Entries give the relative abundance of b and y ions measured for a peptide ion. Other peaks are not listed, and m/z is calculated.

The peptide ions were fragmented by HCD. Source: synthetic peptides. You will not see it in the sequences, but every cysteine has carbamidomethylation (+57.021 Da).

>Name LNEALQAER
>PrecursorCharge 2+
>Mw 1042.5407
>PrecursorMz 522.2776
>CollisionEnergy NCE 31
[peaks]
(175.1190, 58) <y(1)>
(228.1343, 50) <b(2)>
(252.1323, 2) <y(4)(2+)>
(304.1616, 8) <y(2)>
(308.6743, 1) <y(5)(2+)>
(344.1928, 7) <y(6)(2+)>
(357.1768, 26) <b(3)>
(375.1987, 33) <y(3)>
(428.2140, 12) <b(4)>
(465.7356, 1) <y(8)(2+)>
(503.2572, 44) <y(4)>
(616.3413, 78) <y(5)>
(687.3784, 71) <y(6)>
(816.4210, 100) <y(7)>
(930.4639, 32) <y(8)>

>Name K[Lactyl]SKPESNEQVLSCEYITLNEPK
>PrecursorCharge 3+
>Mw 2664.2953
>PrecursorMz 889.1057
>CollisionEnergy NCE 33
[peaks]
(147.1128, 45) <y(1)>
(187.1077, 13) <y(3)(2+)>
(244.1292, 14) <y(4)(2+)>
(244.1656, 74) <y(2)>
(288.1554, 24) <b(2)>
(373.2082, 9) <y(3)>
(416.2504, 18) <b(3)>
(422.2140, 19) <b(7)(2+)>
(486.7353, 76) <b(8)(2+)>
(487.2511, 65) <y(4)>
(550.7646, 99) <b(9)(2+)>
(600.2988, 27) <b(10)(2+)>
(600.3351, 26) <y(5)>
(642.3457, 12) <b(5)>
(701.3828, 100) <y(6)>
(729.3777, 11) <b(6)>
(814.4669, 50) <y(7)>
(843.4207, 39) <b(7)>
(972.4633, 38) <b(8)>
(977.5302, 71) <y(8)>
(1100.5219, 55) <b(9)>
(1106.5729, 42) <y(9)>
(1199.5902, 42) <b(10)>
(1312.6743, 15) <b(11)>
(1399.7063, 11) <b(12)>

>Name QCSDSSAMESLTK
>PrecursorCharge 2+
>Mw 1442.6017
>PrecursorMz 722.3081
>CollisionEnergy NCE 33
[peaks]
(147.1128, 50) <y(1)>
(248.1605, 71) <y(2)>
(289.0965, 32) <b(2)>
(361.2445, 27) <y(3)>
(376.1285, 8) <b(3)>
(448.2766, 66) <y(4)>
(577.3192, 48) <y(5)>
(658.2789, 7) <y(12)(2+)>
(708.3597, 73) <y(6)>
(779.3968, 75) <y(7)>
(866.4288, 74) <y(8)>
(953.4608, 70) <y(9)>
(1068.4878, 48) <y(10)>
(1155.5198, 100) <y(11)>
(1315.5504, 15) <y(12)>

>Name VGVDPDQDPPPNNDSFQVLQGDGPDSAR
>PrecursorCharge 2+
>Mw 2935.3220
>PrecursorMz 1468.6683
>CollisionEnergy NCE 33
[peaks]
(175.1190, 13) <y(1)>
(333.1881, 35) <y(3)>
(371.1925, 15) <b(4)>
(602.2892, 100) <y(6)>
(774.3376, 28) <y(8)>
(826.3577, 28) <b(8)>
(902.3962, 12) <y(9)>
(1007.4667, 30) <y(19)(2+)>
(1015.4803, 26) <y(10)>
(1055.9930, 25) <y(20)(2+)>
(1114.5487, 16) <y(11)>
(1476.7078, 13) <y(14)>

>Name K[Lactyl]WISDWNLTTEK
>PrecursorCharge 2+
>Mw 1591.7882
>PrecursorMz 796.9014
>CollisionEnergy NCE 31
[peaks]
(147.1128, 23) <y(1)>
(276.1554, 8) <y(2)>
(377.2031, 19) <y(3)>
(387.2027, 100) <b(2)>
(478.2508, 28) <y(4)>
(500.2867, 31) <b(3)>
(501.7376, 1) <b(7)(2+)>
(558.2797, 1) <b(8)(2+)>
(591.3348, 12) <y(5)>
(608.8035, 1) <b(9)(2+)>
(659.3273, 1) <b(10)(2+)>
(702.3457, 7) <b(5)>
(705.3777, 14) <y(6)>
(888.4250, 2) <b(6)>
(891.4570, 23) <y(7)>
(1002.4680, 1) <b(7)>
(1006.4840, 14) <y(8)>
(1093.5160, 67) <y(9)>
(1115.5520, 2) <b(8)>
(1206.6001, 69) <y(10)>
(1392.6794, 9) <y(11)>
(1446.6899, 1) <b(11)>

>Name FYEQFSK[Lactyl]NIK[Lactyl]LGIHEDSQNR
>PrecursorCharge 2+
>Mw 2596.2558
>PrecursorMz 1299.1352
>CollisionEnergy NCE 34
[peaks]
(175.1190, 26) <y(1)>
(289.1619, 8) <y(2)>
(311.1390, 29) <b(2)>
(417.2205, 15) <y(3)>
(440.1816, 14) <b(3)>
(504.2525, 74) <y(4)>
(568.2402, 17) <b(4)>
(619.2794, 24) <y(5)>
(715.3086, 8) <b(5)>
(748.3220, 29) <y(6)>
(802.3406, 5) <b(6)>
(885.3809, 67) <y(7)>
(998.4650, 16) <y(8)>
(1002.4567, 6) <b(7)>
(1055.4865, 100) <y(9)>
(1168.5706, 73) <y(10)>
(1229.5837, 10) <b(9)>
(1368.6866, 67) <y(11)>
(1481.7706, 27) <y(12)>
(1595.8136, 32) <y(13)>
(1795.9297, 10) <y(14)>
(1882.9617, 17) <y(15)>

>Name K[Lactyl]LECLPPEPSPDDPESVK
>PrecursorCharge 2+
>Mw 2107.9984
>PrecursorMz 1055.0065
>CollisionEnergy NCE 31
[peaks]
(147.1128, 38) <y(1)>
(314.2074, 23) <b(2)>
(443.2500, 35) <b(3)>
(559.3086, 62) <y(5)>
(674.3356, 29) <y(6)>
(697.3277, 47) <y(13)(2+)>
(753.8698, 5) <y(14)(2+)>
(824.3821, 13) <b(14)(2+)>
(833.8851, 37) <y(15)(2+)>
(886.4153, 18) <y(8)>
(954.9484, 9) <y(17)(2+)>
(981.9537, 3) <b(17)(2+)>
(1070.5000, 32) <y(10)>
(1199.5426, 4) <y(11)>
(1393.6482, 100) <y(13)>
(1506.7322, 5) <y(14)>
(1776.7997, 3) <b(15)>

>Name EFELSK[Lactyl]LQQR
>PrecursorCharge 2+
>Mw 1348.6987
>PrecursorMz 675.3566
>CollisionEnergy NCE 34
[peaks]
(175.1190, 22) <y(1)>
(277.1183, 24) <b(2)>
(303.1775, 14) <y(2)>
(372.7218, 2) <y(5)(2+)>
(406.1609, 12) <b(3)>
(416.2378, 2) <y(6)(2+)>
(431.2361, 29) <y(3)>
(472.7798, 2) <y(7)(2+)>
(544.3202, 41) <y(4)>
(744.4363, 33) <y(5)>
(831.4683, 100) <y(6)>
(944.5524, 52) <y(7)>
(1047.5356, 2) <b(8)>
(1073.5950, 34) <y(8)>
(1220.6633, 1) <y(9)>

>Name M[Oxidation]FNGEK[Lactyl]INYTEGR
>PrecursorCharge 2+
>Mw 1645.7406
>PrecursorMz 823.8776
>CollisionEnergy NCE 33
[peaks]
(175.1190, 12) <y(1)>
(232.1404, 31) <y(2)>
(295.1111, 35) <b(2)>
(361.1830, 17) <y(3)>
(409.1540, 18) <b(3)>
(462.2307, 38) <y(4)>
(466.1755, 3) <b(4)>
(595.2181, 8) <b(5)>
(625.2940, 30) <y(5)>
(739.3369, 100) <y(6)>
(795.3342, 3) <b(6)>
(852.4210, 76) <y(7)>
(1052.5371, 68) <y(8)>
(1181.5797, 26) <y(9)>
(1238.6012, 92) <y(10)>
(1352.6440, 68) <y(11)>
(1499.7125, 10) <y(12)>

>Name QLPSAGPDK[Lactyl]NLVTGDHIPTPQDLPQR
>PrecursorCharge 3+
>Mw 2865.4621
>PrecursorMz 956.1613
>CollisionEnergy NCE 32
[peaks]
(175.1190, 15) <y(1)>
(242.1499, 25) <b(2)>
(257.1608, 1) <y(4)(2+)>
(303.1775, 1) <y(2)>
(339.2027, 3) <b(3)>
(400.2303, 13) <y(3)>
(427.2299, 7) <y(7)(2+)>
(477.7538, 2) <y(8)(2+)>
(497.2718, 5) <b(5)>
(513.3143, 31) <y(4)>
(526.2802, 4) <y(9)(2+)>
(540.7697, 1) <b(10)(2+)>
(628.3413, 1) <y(5)>
(651.3461, 4) <b(7)>
(651.3517, 4) <y(11)(2+)>
(697.3698, 3) <b(13)(2+)>
(756.3999, 4) <y(6)>
(783.3939, 1) <b(15)(2+)>
(787.8997, 9) <y(14)(2+)>
(851.9234, 1) <b(16)(2+)>
(853.4526, 14) <y(7)>
(893.9760, 1) <y(16)(2+)>
(908.4654, 1) <b(17)(2+)>
(950.9974, 1) <y(17)(2+)>
(954.5003, 4) <y(8)>
(1051.0554, 11) <y(18)(2+)>
(1051.5531, 100) <y(9)>
(1080.5320, 1) <b(10)>
(1108.5690, 1) <y(19)(2+)>
(1157.0953, 10) <y(20)(2+)>
(1164.6372, 14) <y(10)>
(1185.6061, 24) <y(21)(2+)>
(1193.6161, 1) <b(11)>
(1221.1246, 5) <y(22)(2+)>
(1264.6406, 10) <y(23)(2+)>
(1301.6960, 3) <y(11)>
(1313.1670, 32) <y(24)(2+)>
(1473.7445, 4) <y(13)>
(1565.7805, 1) <b(15)>
(1574.7921, 11) <y(14)>
(1673.8606, 1) <y(15)>
(1786.9446, 1) <y(16)>

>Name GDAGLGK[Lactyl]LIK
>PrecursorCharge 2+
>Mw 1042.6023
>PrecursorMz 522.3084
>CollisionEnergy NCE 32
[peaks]
(147.1128, 100) <y(1)>
(173.0557, 9) <b(2)>
(244.0928, 28) <b(3)>
(260.1969, 6) <y(2)>
(336.1716, 10) <b(7)(2+)>
(372.2549, 3) <y(6)(2+)>
(373.2809, 6) <y(3)>
(400.7657, 2) <y(7)(2+)>
(414.1983, 17) <b(5)>
(449.2556, 2) <b(9)(2+)>
(573.3970, 5) <y(4)>
(630.4185, 39) <y(5)>
(671.3359, 6) <b(7)>
(743.5026, 15) <y(6)>
(800.5240, 20) <y(7)>
(871.5612, 8) <y(8)>